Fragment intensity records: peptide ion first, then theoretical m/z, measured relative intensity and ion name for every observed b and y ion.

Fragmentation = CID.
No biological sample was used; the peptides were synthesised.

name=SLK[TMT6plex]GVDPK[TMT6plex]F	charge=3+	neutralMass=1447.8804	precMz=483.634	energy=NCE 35
    m/z (Th)            I   Annotation
    829.4981         0.15           b6
    735.4238         0.73           y4
    714.4711         0.22           b5
    642.4080         0.10        b8^2+
    624.8895         0.25        y7^2+
    620.3969         0.74           y3
    615.4027         0.04           b4
    558.3813         0.21           b3
    523.3442         0.15           y2
    463.7791         0.36        b7^2+
    446.2605         0.10        y6^2+
    417.7498         0.05        y5^2+
    415.2527         1.00        b6^2+
    368.2156         0.40        y4^2+
    357.7392         0.61        b5^2+
    310.7021         0.48        y3^2+
    308.2050         0.03        b4^2+
    279.6943         0.05        b3^2+
    201.1234         0.07           b2
    166.0863         0.11           y1
//

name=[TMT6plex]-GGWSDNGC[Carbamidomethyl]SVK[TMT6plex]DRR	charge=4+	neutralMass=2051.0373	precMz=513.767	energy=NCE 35
    m/z (Th)            I   Annotation
    861.4195         0.28       b12^2+
    732.3514         0.29           b5
    660.8538         0.02        y9^2+
    626.6491         0.08       b13^3+
    617.3245         0.04           b4
    603.8323         0.03        y8^2+
    589.2916         0.01       y13^3+
    575.3217         0.02        y7^2+
    570.2844         0.01       y12^3+
    530.2924         0.04           b3
    495.3063         0.07        y6^2+
    479.2473         0.02       y10^3+
    451.7903         0.02        y5^2+
    440.9050         1.00        y9^3+
    402.8907         0.05        y8^3+
    344.2131         0.01           b2
    331.2201         0.02           y2
    330.5400         0.01        y6^3+
    175.1190         0.02           y1
    166.1137         0.12        y2^2+
//

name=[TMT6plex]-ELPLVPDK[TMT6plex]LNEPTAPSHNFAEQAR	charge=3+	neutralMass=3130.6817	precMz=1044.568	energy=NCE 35
    m/z (Th)            I   Annotation
   1707.0093         0.05          b11
   1668.7725         0.05          y15
   1554.7295         0.07          y14
   1479.2922         0.03       b23^2+
   1463.9238         0.03           b9
   1443.7737         0.10       b22^2+
   1425.6870         0.54          y13
   1379.7444         0.17       b21^2+
   1350.8397         0.02           b8
   1328.6342         0.05          y12
   1315.2231         0.02       b20^2+
   1279.7046         0.03       b19^2+
   1227.5865         0.12          y11
   1225.6349         0.15       y20^2+
   1176.1007         0.75       y19^2+
   1156.5494         0.47          y10
   1149.1489         0.08       b17^2+
   1080.6195         0.03       b16^2+
   1070.0609         0.92       y17^2+
   1059.4966         0.03           y9
    993.5818         0.59           b7
    988.5771         0.61       b14^2+
    972.4646         0.12           y8
    953.0585         0.19       b13^2+
    902.5347         0.05       b12^2+
    891.4319         0.03       y16^2+
    854.0083         1.00       b11^2+
    835.4057         0.12           y7
    789.4870         0.22       b10^2+
    781.5021         0.53           b5
    732.4655         0.15        b9^2+
    721.3628         0.05           y6
    713.3471         0.10       y13^2+
    682.4337         0.24           b4
    675.9235         0.02        b8^2+
    578.7783         0.07       y10^2+
    574.2944         0.10           y5
    569.3496         0.05           b3
    503.2572         0.03           y4
    472.2969         0.49           b2
    374.2146         0.05           y3
    359.2128         0.31           b1
//

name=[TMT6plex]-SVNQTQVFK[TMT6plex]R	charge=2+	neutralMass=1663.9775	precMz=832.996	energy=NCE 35
    m/z (Th)            I   Annotation
   1490.8732         0.70           b9
   1348.7898         0.22           y9
   1249.7214         0.61           y8
   1135.6785         0.22           y7
   1133.6152         0.22           b8
   1007.6199         0.57           y6
    986.5468         0.48           b7
    906.5723         0.26           y5
    887.4784         0.43           b6
    778.5137         0.65           y4
    759.4199         0.52           b5
    745.9402         1.00        b9^2+
    679.4453         0.52           y3
    674.8986         0.43        y9^2+
    658.3721         0.57           b4
    625.3644         0.17        y8^2+
    568.3429         0.09        y7^2+
    532.3768         0.26           y2
    530.3136         0.43           b3
    504.3136         0.09        y6^2+
    416.2707         0.30           b2
    317.2022         0.26           b1
//

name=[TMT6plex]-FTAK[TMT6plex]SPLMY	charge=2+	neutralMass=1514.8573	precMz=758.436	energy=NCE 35
    m/z (Th)            I   Annotation
   1203.7501         0.02           b7
   1139.6332         0.13           y8
   1038.5856         0.07           y7
    993.6133         0.08           b5
    967.5484         0.06           y6
    906.5813         0.06           b4
    667.8990         1.00        b8^2+
    610.2905         0.01           y5
    602.3787         0.59        b7^2+
    549.3234         0.04           b3
    545.8367         0.04        b6^2+
    523.2585         0.03           y4
    497.3103         0.26        b5^2+
    478.2863         0.05           b2
    453.7943         0.14        b4^2+
    377.2386         0.09           b1
    313.1216         0.02           y2
//

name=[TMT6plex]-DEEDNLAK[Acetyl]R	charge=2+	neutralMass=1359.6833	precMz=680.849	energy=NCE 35
    m/z (Th)            I   Annotation
   1186.5789         0.23           b8
   1016.5007         0.53           y8
    945.4363         0.17           b6
    887.4581         0.25           y7
    832.3522         0.22           b5
    758.4155         0.17           y6
    718.3093         0.88           b4
    643.3886         1.00           y5
    603.2823         0.30           b3
    593.7931         0.08        b8^2+
    529.3456         0.20           y4
    474.2397         0.18           b2
    444.2327         0.03        y7^2+
    416.2616         0.07           y3
    345.1971         0.40           b1
    265.1765         0.01        y4^2+
//

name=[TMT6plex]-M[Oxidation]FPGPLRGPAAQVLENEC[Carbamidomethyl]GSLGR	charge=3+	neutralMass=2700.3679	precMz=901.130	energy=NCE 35
    m/z (Th)            I   Annotation
   1657.7963         0.24          y16
   1600.7748         0.06          y15
   1567.8617         0.03          b13
   1468.7932         0.03          b12
   1432.6849         0.06          y13
   1361.6478         0.09          y12
   1340.7346         0.03          b11
   1269.6975         0.15          b10
   1264.1354         0.18       b22^2+
   1235.6246         0.21       b21^2+
   1233.5892         0.26          y11
   1198.6604         0.06           b9
   1179.0826         0.24       b20^2+
   1163.0920         1.00       y22^2+
   1135.5667         0.29       b19^2+
   1134.5208         0.47          y10
   1107.0559         0.09       b18^2+
   1101.6077         0.06           b8
   1089.5579         0.94       y21^2+
   1044.5862         0.09           b7
   1041.0315         0.32       y20^2+
   1027.0405         0.29       b17^2+
   1021.4367         0.32           y9
   1012.5208         0.12       y19^2+
    963.9943         0.12       y18^2+
    962.5192         0.18       b16^2+
    907.4523         0.06       y17^2+
    905.4978         0.09       b15^2+
    892.3942         0.65           y8
    888.4851         0.18           b6
    840.9765         0.56       b14^2+
    829.4017         0.18       y16^2+
    784.4344         0.56       b13^2+
    778.3512         0.24           y7
    775.4010         0.15           b5
    752.3646         0.21       y14^2+
    734.9003         0.35       b12^2+
    716.8461         0.06       y13^2+
    681.3275         0.09       y12^2+
    678.3483         0.12           b4
    670.8710         0.18       b11^2+
    649.3086         0.56           y6
    635.3524         0.18       b10^2+
    621.3268         0.09           b3
    617.2982         0.09       y11^2+
    599.8339         0.12        b9^2+
    567.7640         0.09       y10^2+
    551.3074         0.09        b8^2+
    524.2740         0.18           b2
    522.7968         0.18        b7^2+
    489.2780         0.06           y5
    446.7007         0.06        y8^2+
    432.2565         0.09           y4
    389.6793         0.03        y7^2+
    377.2056         0.26           b1
    345.2245         0.06           y3
//

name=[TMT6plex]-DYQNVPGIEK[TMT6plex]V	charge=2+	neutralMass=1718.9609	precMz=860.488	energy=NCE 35
    m/z (Th)            I   Annotation
   1375.7783         0.08          y10
   1245.6312         0.09           b9
   1212.7150         0.05           y9
   1116.5887         0.07           b8
   1084.6564         0.11           y8
   1003.5046         0.02           b7
    970.6135         0.11           y7
    946.4832         0.02           b6
    871.5450         1.00           y6
    849.4304         0.46           b5
    801.9482         0.31       b10^2+
    774.4922         0.07           y5
    750.3620         0.59           b4
    717.4708         0.04           y4
    636.3190         0.10           b3
    604.3867         0.11           y3
    508.2605         0.06           b2
    475.3441         0.15           y2
    345.1971         0.11           b1
//

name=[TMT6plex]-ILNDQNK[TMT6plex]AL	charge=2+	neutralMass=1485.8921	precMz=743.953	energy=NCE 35
    m/z (Th)            I   Annotation
   1144.6523         0.47           y8
   1031.5682         0.33           y7
    927.5097         0.08           b6
    917.5254         0.14           y6
    813.4668         0.08           b5
    802.4984         0.71           y5
    685.4082         1.00           b4
    678.4060         0.93        b8^2+
    674.4398         0.09           y4
    642.8875         0.73        b7^2+
    572.8298         0.03        y8^2+
    570.3813         0.13           b3
    560.3969         0.09           y3
    456.3383         0.18           b2
    343.2543         0.30           b1
//

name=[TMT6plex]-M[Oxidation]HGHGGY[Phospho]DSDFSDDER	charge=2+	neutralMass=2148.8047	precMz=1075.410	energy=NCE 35
    m/z (Th)            I   Annotation
   1975.7003         0.04          b15
   1846.6577         0.36          b14
   1731.6307         0.22          b13
   1636.5548         0.05          y14
   1579.5333         0.08          y13
   1529.5718         0.08          b11
   1442.4744         0.30          y12
   1385.4529         0.04          y11
   1382.5034         0.49          b10
   1328.4314         0.08          y10
   1267.4764         0.03           b9
   1180.4445         0.52           b8
   1085.4017         0.10           y9
    988.3538         0.39       b15^2+
    970.3748         1.00           y8
    923.8325         0.11       b14^2+
    887.3105         0.04       y15^2+
    883.3428         0.15           y7
    866.3190         0.02       b13^2+
    822.3878         0.01           b6
    818.7810         0.05       y14^2+
    808.8055         0.12       b12^2+
    790.2703         0.07       y13^2+
    768.3159         0.95           y6
    765.3663         0.07           b5
    721.7408         0.03       y12^2+
    708.3449         0.15           b4
    691.7553         0.04       b10^2+
    664.7194         0.07       y10^2+
    634.2419         0.03        b9^2+
    621.2474         0.11           y5
    590.7258         0.04        b8^2+
    571.2860         0.20           b3
    543.2045         0.04        y9^2+
    514.2645         0.07           b2
    485.6911         0.02        y8^2+
    419.1885         0.19           y3
    377.2056         0.07           b1
    304.1616         0.19           y2
//

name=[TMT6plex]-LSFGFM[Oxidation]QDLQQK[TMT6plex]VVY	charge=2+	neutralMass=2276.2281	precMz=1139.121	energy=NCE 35
    m/z (Th)            I   Annotation
   1934.9884         0.05          y14
   1349.7626         0.10           y9
   1221.7041         0.05           y8
   1171.5656         0.15           b8
   1048.5844         1.00       b14^2+
    999.0502         0.65       b13^2+
    993.5930         0.10           y6
    967.9978         0.20       y14^2+
    949.5159         0.35       b12^2+
    928.4800         0.05           b6
    865.5345         0.10           y5
    781.4446         0.10           b5
    737.4759         0.10           y4
    675.3849         0.05        y9^2+
    634.3762         0.05           b4
    577.3547         0.05           b3
//